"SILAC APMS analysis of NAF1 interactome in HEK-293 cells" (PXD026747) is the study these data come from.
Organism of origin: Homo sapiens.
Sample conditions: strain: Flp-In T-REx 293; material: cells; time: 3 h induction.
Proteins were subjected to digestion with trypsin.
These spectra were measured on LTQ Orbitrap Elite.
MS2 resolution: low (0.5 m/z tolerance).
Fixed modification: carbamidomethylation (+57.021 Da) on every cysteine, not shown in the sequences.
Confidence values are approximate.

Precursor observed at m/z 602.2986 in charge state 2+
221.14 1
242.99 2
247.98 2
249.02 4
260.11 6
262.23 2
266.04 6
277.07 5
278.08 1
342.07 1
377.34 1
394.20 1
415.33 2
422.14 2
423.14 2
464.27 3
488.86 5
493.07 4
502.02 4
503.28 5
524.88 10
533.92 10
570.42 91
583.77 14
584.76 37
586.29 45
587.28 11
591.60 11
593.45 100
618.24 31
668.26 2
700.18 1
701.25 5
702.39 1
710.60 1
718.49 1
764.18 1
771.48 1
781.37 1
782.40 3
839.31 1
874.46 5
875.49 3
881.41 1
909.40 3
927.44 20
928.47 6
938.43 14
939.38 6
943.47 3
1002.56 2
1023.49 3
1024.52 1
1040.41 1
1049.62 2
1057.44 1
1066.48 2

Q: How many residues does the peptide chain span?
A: Residue count: 10.

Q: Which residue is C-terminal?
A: Arginine, symbol R.

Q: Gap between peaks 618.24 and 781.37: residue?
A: The interval measures 163.13 and matches tyrosine (Y), residue mass 163.06.

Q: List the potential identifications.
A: NR(+6)PEDYQGGR(+6)
Confidence in the match: 99%
Alternative assignments: nothing close

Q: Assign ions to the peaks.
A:
  249.02 a2
  260.11 b2-NH3
  464.27 y8^2
  503.28 b4
  586.29 y5
  587.28 y5 13C
  593.45 p-H2O^2
  618.24 b5
  701.25 y6
  702.39 y6 13C
  781.37 b6
  927.44 y8
  928.47 y8 13C
  938.43 a8
  1023.49 b9
  1024.52 b9 13C

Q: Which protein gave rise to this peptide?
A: Protein disulfide-isomerase A6 (PDIA6, Q15084), residues 109 to 118.